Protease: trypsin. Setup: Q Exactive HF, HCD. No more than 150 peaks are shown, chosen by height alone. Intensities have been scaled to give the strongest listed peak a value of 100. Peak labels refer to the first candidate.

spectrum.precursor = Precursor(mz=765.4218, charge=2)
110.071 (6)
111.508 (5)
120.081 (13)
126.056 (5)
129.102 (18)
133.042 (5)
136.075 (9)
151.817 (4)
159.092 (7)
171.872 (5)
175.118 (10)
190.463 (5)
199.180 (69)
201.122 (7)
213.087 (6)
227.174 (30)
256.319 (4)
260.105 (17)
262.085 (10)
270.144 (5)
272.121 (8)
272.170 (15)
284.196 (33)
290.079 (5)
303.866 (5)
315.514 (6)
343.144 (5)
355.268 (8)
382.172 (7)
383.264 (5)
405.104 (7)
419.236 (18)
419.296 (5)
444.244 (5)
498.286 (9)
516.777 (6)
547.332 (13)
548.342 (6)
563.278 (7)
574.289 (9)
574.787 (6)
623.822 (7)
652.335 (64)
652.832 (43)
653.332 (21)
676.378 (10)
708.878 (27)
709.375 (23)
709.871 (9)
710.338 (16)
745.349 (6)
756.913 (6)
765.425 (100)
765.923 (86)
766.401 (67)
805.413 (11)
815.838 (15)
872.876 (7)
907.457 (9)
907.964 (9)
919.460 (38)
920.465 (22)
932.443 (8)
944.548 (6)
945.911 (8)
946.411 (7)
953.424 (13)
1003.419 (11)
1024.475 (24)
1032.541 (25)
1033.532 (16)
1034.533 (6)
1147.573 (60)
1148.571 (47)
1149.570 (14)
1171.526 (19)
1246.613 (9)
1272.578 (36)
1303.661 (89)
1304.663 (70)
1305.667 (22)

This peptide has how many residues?
Residues: 13.

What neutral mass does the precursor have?
(m/z − 1.00728) × 2 = 1528.829 Da.

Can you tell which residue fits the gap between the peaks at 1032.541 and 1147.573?
The residue matching the gap of 115.032 is aspartate (D), residue mass 115.027.

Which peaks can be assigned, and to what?
175.118 → y1
272.170 → y2
419.236 → y3
547.332 → y4
676.378 → y5
805.413 → y6
919.460 → y7
1032.541 → y8
516.777 → y8++
1147.573 → y9
574.289 → y9++
623.822 → y10++
1303.661 → y11
652.335 → y11++
708.878 → y12++
227.174 → b2
284.196 → b3
383.264 → b4
498.286 → b5
199.180 → a2
355.268 → a4
756.913 → prec-NH3++
272.121 → int GVD
120.081 → imm F
574.787 → y9++ isotope
652.832 → y11++ isotope
653.332 → y11++ 2nd isotope
709.375 → y12++ isotope
709.871 → y12++ 2nd isotope
920.465 → y7 isotope
1148.571 → y9 isotope
1149.570 → y9 2nd isotope
1304.663 → y11 isotope
1305.667 → y11 2nd isotope

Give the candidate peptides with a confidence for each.
IIGVDINEEKFPR, firm, 99%